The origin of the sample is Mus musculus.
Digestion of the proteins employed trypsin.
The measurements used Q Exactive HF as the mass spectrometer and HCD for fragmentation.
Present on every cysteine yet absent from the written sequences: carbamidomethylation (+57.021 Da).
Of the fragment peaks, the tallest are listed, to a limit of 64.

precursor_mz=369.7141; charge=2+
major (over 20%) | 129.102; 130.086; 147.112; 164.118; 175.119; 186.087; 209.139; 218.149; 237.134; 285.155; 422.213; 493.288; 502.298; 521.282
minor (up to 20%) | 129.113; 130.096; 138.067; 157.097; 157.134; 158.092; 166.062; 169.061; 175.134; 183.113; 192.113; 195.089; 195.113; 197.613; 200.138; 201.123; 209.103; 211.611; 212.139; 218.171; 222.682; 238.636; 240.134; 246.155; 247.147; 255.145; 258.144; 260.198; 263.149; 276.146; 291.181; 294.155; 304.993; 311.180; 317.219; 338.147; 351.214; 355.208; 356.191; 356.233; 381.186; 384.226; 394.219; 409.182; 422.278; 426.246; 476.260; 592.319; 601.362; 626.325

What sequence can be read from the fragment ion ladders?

The precursor, m/z 369.7141 with charge state 2+, has neutral mass 737.414 Da.

For the y series, read from the C-terminus and start from water plus a proton (19.018):
y1 147.112: +128.094 = K
y2 218.149: +71.037 = A
y3 317.219: +99.070 = V
y5 502.298: +185.079 = a mass that would fit A + N, or G + Q
y6 601.362: +99.064 = V
MH+ minus the last y ion: 137.06 = H

b series from the N-terminal end, starting value H+ (1.007):
b2 237.134: +236.127 = a mass that would fit H + V
b3 294.155: +57.021 = G
b4 422.213: +128.058 = Q
b5 521.282: +99.069 = V
b6 592.319: +71.037 = A
From the final b ion to the full peptide (MH+, water subtracted): 128.09 = K

HVGQVAK matches; calculated mass 737.418 Da.

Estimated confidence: 99%
Peak labels: 209.14 (a(2)) | 422.21 (b(4)) | 129.10 (y(1)-H2O) | 237.13 (b(2)) | 130.09 (y(1)-NH3) | 147.11 (y(1)) | 285.16 (int. VGQ) | 218.15 (y(2)) | 186.09 (int. GQ) | 521.28 (b(5)) | 502.30 (y(5)) | 493.29 (a(5)) | 601.36 (y(6)) | 394.22 (a(4)) | 317.22 (y(3)) | 200.14 (y(2)-H2O) | 276.15 (b(3)-H2O) | 294.16 (b(3)) | 592.32 (b(6)) | 356.19 (int. GQVA) | 384.23 (int. VGQV) | 201.12 (y(2)-NH3) | 158.09 (int. GQ-CO) | 157.10 (int. VG) | 211.61 (b(4)++)